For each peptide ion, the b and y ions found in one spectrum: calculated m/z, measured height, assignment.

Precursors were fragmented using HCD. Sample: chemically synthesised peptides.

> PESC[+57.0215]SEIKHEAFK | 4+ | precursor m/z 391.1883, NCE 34
147.113;97 [y1]
183.113;3 [y3^2]
227.103;100 [b2]
291.504;14 [y7^3]
294.181;60 [y2]
314.135;68 [b3]
316.164;33 [y5^2]
356.831;9 [b9^3]
363.529;4 [y9^3]
365.218;50 [y3]
380.211;34 [y6^2]
399.845;6 [b10^3]
416.873;8 [y10^3]
423.524;3 [b11^3]
436.753;40 [y7^2]
445.884;3 [y11^3]
474.165;33 [b4]
494.261;42 [y4]
501.274;11 [y8^2]
534.743;8 [b9^2]
544.790;44 [y9^2]
561.197;9 [b5]
599.264;4 [b10^2]
624.806;14 [y10^2]
631.320;93 [y5]
634.782;6 [b11^2]
668.322;8 [y11^2]
690.240;5 [b6]
759.415;32 [y6]
872.499;7 [y7]

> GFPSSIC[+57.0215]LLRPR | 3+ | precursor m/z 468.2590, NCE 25
175.119;1 [y1]
205.097;6 [b2]
271.182;1 [y4^2]
272.172;1 [y2]
302.150;1 [b3]
389.182;1 [b4]
407.739;1 [y6^2]
428.273;1 [y3]
464.281;1 [y7^2]
476.214;1 [b5]
507.797;12 [y8^2]
541.357;1 [y4]
551.313;30 [y9^2]
599.840;100 [y10^2]
654.441;1 [y5]
814.472;1 [y6]
1014.588;1 [y8]

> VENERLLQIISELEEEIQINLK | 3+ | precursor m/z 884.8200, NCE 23
147.113;30 [y1]
229.118;5 [b2]
260.197;30 [y2]
374.240;80 [y3]
487.324;71 [y4]
491.769;34 [b8^2]
548.311;85 [b9^2]
604.854;45 [b10^2]
614.843;13 [y10^2]
615.382;73 [y5]
648.370;20 [b11^2]
712.891;41 [b12^2]
728.466;52 [y6]
769.433;28 [b13^2]
779.422;10 [y13^2]
833.954;36 [b14^2]
854.473;29 [b7]
857.509;66 [y7]
898.475;30 [b15^2]
962.997;65 [b16^2]
982.532;40 [b8]
986.552;91 [y8]
1019.539;24 [b17^2]
1083.568;41 [b18^2]
1095.616;57 [b9]
1115.594;100 [y9]
1140.110;23 [b19^2]
1197.132;19 [b20^2]
1208.700;60 [b10]
1212.671;8 [y20^2]
1228.678;35 [y10]
1253.674;21 [b21^2]
1295.732;12 [b11]
1357.721;16 [y11]
1424.774;24 [b12]
1444.753;41 [y12]
1537.858;14 [b13]
1557.837;7 [y13]
1670.921;6 [y14]

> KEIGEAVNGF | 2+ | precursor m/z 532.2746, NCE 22
166.086;86 [y1]
223.108;43 [y2]
337.151;28 [y3]
364.203;4 [b7^2]
371.229;23 [b3]
421.224;6 [b8^2]
449.735;18 [b9^2]
507.256;10 [y5]
557.293;40 [b5]
628.330;43 [b6]
693.320;6 [y7]
727.398;100 [b7]
806.404;4 [y8]
841.441;34 [b8]
898.463;28 [b9]

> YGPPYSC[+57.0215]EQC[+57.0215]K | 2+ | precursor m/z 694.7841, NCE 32
147.113;4 [y1]
221.092;4 [b2]
307.143;7 [y2]
318.145;2 [b3]
415.198;2 [b4]
435.202;2 [y3]
487.689;1 [y7^2]
536.215;20 [y8^2]
564.245;2 [y4]
578.261;1 [b5]
584.742;100 [y9^2]
613.252;5 [y10^2]
724.275;4 [y5]
811.307;13 [y6]
974.371;9 [y7]
1071.423;41 [y8]
1168.476;3 [y9]
1225.498;3 [y10]

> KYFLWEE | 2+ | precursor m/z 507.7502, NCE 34
148.060;100 [y1]
277.103;13 [y2]
292.166;8 [b2]
369.702;2 [b5^2]
439.234;18 [b3]
463.182;7 [y3]
552.318;39 [b4]
576.266;6 [y4]
738.397;31 [b5]
867.440;13 [b6]